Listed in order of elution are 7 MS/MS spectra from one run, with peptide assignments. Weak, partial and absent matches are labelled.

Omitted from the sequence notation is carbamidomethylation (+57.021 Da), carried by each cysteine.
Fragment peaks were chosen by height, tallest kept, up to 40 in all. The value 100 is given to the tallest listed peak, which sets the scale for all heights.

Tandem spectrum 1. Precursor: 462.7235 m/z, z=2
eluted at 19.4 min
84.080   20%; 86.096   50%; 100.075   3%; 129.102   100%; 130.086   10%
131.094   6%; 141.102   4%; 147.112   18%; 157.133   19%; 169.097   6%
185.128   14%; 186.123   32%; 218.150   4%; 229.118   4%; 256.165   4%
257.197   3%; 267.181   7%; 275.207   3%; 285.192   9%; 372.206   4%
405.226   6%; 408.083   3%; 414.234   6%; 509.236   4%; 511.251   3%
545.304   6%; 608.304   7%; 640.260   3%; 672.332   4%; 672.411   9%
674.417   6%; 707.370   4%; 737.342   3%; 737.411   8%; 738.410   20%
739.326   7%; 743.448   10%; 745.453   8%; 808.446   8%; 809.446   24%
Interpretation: no peptide assigned

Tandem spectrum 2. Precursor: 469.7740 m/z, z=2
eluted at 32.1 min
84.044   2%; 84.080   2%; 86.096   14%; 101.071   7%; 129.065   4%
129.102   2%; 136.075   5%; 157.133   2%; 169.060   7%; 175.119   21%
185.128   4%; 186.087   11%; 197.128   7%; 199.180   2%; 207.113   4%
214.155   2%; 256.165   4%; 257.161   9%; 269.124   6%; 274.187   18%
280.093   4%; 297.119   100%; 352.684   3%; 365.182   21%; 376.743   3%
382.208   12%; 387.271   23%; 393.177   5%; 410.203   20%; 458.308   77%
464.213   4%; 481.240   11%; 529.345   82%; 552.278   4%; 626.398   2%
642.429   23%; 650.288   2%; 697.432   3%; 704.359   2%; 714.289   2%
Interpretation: no reliable match

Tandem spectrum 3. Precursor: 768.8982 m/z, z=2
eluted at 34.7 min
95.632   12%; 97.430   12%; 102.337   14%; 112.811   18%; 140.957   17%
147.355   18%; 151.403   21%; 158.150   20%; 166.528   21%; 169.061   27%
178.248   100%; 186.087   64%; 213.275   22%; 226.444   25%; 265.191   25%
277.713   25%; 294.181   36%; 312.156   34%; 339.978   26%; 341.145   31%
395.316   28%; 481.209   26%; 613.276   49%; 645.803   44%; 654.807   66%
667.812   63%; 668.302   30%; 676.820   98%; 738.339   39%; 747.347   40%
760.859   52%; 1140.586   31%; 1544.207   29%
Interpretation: unidentified

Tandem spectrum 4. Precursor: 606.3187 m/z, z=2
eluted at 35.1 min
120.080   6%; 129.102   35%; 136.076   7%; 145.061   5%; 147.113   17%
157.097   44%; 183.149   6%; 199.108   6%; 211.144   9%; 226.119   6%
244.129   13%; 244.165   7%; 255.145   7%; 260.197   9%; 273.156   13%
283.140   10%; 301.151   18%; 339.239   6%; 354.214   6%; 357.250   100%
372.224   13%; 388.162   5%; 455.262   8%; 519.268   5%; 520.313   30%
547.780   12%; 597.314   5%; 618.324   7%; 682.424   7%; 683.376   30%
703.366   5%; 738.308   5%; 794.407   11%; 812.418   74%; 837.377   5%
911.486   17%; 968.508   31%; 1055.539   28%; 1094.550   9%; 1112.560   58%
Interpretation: no peptide assigned

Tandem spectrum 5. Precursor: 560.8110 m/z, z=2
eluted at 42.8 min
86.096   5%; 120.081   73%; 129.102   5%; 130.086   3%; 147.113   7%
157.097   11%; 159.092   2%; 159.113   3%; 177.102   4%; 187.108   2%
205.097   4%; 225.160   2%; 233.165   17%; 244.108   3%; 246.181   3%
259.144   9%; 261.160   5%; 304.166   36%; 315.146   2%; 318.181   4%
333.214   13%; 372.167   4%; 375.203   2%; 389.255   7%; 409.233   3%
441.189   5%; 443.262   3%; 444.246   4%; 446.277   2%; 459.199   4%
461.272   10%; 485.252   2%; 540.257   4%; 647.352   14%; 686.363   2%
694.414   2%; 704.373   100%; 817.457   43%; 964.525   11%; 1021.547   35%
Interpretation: no reliable match

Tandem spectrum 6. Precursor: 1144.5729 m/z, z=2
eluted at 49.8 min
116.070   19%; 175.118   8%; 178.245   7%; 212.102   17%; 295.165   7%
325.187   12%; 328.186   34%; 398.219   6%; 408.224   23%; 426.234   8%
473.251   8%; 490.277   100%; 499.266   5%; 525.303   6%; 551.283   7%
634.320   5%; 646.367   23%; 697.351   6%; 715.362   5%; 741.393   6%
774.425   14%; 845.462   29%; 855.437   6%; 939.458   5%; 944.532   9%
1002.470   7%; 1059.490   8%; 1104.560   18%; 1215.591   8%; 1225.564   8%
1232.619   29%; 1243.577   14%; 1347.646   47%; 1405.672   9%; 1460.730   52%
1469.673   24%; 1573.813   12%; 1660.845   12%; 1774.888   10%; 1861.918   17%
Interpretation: ELPGKFEHVVSVHNSCHGVR
Reliability: low
Explained peaks:
116.070   19% "none"; 175.118   8% "y1"; 178.245   7% "none"; 212.102   17% "none"; 295.165   7% "none"
325.187   12% "none"; 328.186   34% "none"; 398.219   6% "none"; 408.224   23% "none"; 426.234   8% "none"
473.251   8% "none"; 490.277   100% "none"; 499.266   5% "none"; 525.303   6% "b5"; 551.283   7% "none"
634.320   5% "none"; 646.367   23% "none"; 697.351   6% "none"; 715.362   5% "none"; 741.393   6% "none"
774.425   14% "none"; 845.462   29% "none"; 855.437   6% "none"; 939.458   5% "none"; 944.532   9% "none"
1002.470   7% "none"; 1059.490   8% "none"; 1104.560   18% "none"; 1215.591   8% "none"; 1225.564   8% "none"
1232.619   29% "none"; 1243.577   14% "none"; 1347.646   47% "none"; 1405.672   9% "none"; 1460.730   52% "none"
1469.673   24% "none"; 1573.813   12% "b14"; 1660.845   12% "b15"; 1774.888   10% "none"; 1861.918   17% "none"

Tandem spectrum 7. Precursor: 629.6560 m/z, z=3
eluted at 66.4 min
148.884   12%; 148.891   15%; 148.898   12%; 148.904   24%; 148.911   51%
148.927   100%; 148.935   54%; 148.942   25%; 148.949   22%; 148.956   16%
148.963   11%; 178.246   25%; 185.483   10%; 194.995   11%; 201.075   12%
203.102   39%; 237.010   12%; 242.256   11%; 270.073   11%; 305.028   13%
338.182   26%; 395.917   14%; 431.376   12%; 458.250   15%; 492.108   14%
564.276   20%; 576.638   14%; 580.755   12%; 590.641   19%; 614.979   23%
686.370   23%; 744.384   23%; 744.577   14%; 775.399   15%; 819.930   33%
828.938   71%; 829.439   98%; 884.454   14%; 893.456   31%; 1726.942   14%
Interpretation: no confident match

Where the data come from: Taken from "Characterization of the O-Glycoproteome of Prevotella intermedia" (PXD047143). Sample source (organism): Prevotella intermedia ATCC 25611 = DSM 20706. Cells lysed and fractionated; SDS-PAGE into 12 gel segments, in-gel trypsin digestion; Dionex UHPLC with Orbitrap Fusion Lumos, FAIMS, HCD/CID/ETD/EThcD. Conditions of this sample: strain: ATCC 25611. Proteins were digested with trypsin. Tandem mass spectra were obtained on Orbitrap Fusion Lumos.